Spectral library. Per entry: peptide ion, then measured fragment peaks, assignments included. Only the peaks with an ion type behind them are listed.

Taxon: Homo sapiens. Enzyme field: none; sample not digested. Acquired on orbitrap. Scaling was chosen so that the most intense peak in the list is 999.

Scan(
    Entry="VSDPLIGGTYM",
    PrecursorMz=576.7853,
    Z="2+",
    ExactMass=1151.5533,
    peakList=[(86.10,324,"imm L/I"),(104.05,65,"imm M"),(136.08,999,"imm Y"),(150.06,186,"y1"),(159.11,19,"a2"),(198.09,48,"int. GGT-18"),(216.10,76,"int. GGT"),(284.12,30,"b3-18"),(300.12,23,"int. SDP"),(302.13,33,"b3"),(313.12,221,"y2"),(324.23,117,"int. PLI"),(326.17,54,"int. DPL"),(399.19,26,"b4"),(413.20,72,"int. SDPL"),(484.28,22,"a5"),(510.20,28,"y5-18"),(512.27,86,"b5"),(607.35,24,"b6-18"),(625.35,64,"b6")]
)
Estimated confidence: 0.99

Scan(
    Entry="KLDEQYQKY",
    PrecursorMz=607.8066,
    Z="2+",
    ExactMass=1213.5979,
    peakList=[(84.08,999,"imm K-17"),(101.07,106,"imm Q"),(101.11,64,"a1"),(136.08,424,"imm Y"),(182.08,204,"y1"),(224.18,22,"b2-18"),(242.19,27,"b2"),(292.16,23,"y2-18"),(293.15,42,"y2-17"),(310.18,314,"y2"),(357.21,106,"b3"),(373.14,123,"int. DEQ"),(421.21,46,"y3-17"),(468.24,29,"b4-18"),(486.25,29,"b4"),(536.20,112,"int. DEQY"),(596.31,35,"b5-18"),(597.29,110,"b5-17"),(614.31,167,"b5"),(749.38,102,"a6"),(759.36,66,"b6-18"),(760.35,108,"b6-17"),(777.38,230,"b6"),(841.36,30,"y6-17"),(887.42,45,"b7-18"),(888.41,109,"b7-17"),(905.43,292,"b7"),(956.39,100,"y7-17"),(973.42,257,"y7"),(1033.51,35,"b8"),(1069.47,33,"y8-17"),(1086.51,133,"y8")]
)
Estimated confidence: 0.99

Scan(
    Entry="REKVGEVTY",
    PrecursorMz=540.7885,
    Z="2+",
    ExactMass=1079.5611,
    peakList=[(84.04,60,"imm E-18"),(84.08,144,"imm K-17"),(102.06,64,"imm E"),(112.09,23,"imm R-17"),(136.08,401,"imm Y"),(182.08,729,"y1"),(265.12,49,"y2-18"),(283.13,374,"y2"),(341.19,24,"b6-18^2+"),(350.19,51,"b6^2+"),(414.25,76,"b3"),(450.25,80,"b8^2+"),(513.31,67,"b4"),(570.34,37,"b5"),(671.38,43,"a6"),(699.38,457,"b6"),(770.45,999,"a7"),(798.44,556,"b7"),(881.48,201,"b8-18"),(1080.57,567,"precursor")]
)
Estimated confidence: 0.99